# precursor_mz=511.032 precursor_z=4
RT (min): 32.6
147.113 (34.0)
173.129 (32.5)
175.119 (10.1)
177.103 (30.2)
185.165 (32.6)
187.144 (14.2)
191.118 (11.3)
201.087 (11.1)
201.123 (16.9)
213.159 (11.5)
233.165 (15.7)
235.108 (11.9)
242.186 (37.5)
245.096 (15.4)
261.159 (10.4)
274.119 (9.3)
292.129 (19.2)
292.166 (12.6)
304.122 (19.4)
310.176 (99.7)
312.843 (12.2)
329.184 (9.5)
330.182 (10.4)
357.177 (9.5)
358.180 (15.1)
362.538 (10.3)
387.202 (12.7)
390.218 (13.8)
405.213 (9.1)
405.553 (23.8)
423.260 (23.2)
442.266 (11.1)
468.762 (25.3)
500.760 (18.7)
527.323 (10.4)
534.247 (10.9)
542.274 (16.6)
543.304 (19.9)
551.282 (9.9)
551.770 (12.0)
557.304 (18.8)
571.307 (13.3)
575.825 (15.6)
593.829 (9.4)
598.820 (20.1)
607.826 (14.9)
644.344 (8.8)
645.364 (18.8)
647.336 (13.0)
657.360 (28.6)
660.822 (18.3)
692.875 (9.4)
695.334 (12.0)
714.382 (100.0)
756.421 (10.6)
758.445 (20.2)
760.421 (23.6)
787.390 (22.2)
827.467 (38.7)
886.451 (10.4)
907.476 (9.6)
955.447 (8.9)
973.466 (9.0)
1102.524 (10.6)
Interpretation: LKAEEGKPM(+15.99)LTIGFSIYK
Probability: 0.99
Modified residues: oxidation on M9; Elemental formula: C94H153N21O27S; Theoretical neutral mass: 2040.0966 Da; Share of listed intensity explained: 55%; Bonds covered: 12 of 17; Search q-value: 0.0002; Neutral mass: 2040.099 Da; Residues whose order the peaks leave open: L1-K2, A3-E4, G6-K7, P8-M9, F14-S15
Assignments:
147.113 (34.0) "y1"
173.129 (32.5) "internal SI-CO"
175.119 (10.1) "?"
177.103 (30.2) "?"
185.165 (32.6) "?"
187.144 (14.2) "?"
191.118 (11.3) "?"
201.087 (11.1) "internal AE"
201.123 (16.9) "internal SI"
213.159 (11.5) "?"
233.165 (15.7) "?"
235.108 (11.9) "internal FS"
242.186 (37.5) "b2"
245.096 (15.4) "internal PM(+15.99)"
261.159 (10.4) "?"
274.119 (9.3) "internal GFS-H2O"
292.129 (19.2) "internal GFS"
292.166 (12.6) "y2-H2O"
304.122 (19.4) "?"
310.176 (99.7) "y2"
312.843 (12.2) "?"
329.184 (9.5) "y5²⁺"
330.182 (10.4) "?"
357.177 (9.5) "?"
358.180 (15.1) "internal PM(+15.99)L"
362.538 (10.3) "?"
387.202 (12.7) "?"
390.218 (13.8) "?"
405.213 (9.1) "internal IGFS"
405.553 (23.8) "b11³⁺"
423.260 (23.2) "y3"
442.266 (11.1) "b4"
468.762 (25.3) "?"
500.760 (18.7) "b9²⁺"
527.323 (10.4) "?"
534.247 (10.9) "?"
542.274 (16.6) "?"
543.304 (19.9) "?"
551.282 (9.9) "?"
551.770 (12.0) "?"
557.304 (18.8) "b10²⁺"
571.307 (13.3) "b5"
575.825 (15.6) "?"
593.829 (9.4) "?"
598.820 (20.1) "b11-H2O²⁺"
607.826 (14.9) "b11²⁺"
644.344 (8.8) "?"
645.364 (18.8) "?"
647.336 (13.0) "?"
657.360 (28.6) "y5"
660.822 (18.3) "?"
692.875 (9.4) "b13²⁺"
695.334 (12.0) "?"
714.382 (100.0) "y6"
756.421 (10.6) "b7"
758.445 (20.2) "?"
760.421 (23.6) "?"
787.390 (22.2) "?"
827.467 (38.7) "y7"
886.451 (10.4) "?"
907.476 (9.6) "?"
955.447 (8.9) "?"
973.466 (9.0) "?"
1102.524 (10.6) "?"

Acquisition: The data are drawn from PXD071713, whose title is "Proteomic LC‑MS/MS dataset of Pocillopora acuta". Taxon: Pocillopora acuta. Digest: trypsin. The fragmentation method was HCD, and the measurements were made on Q Exactive HF.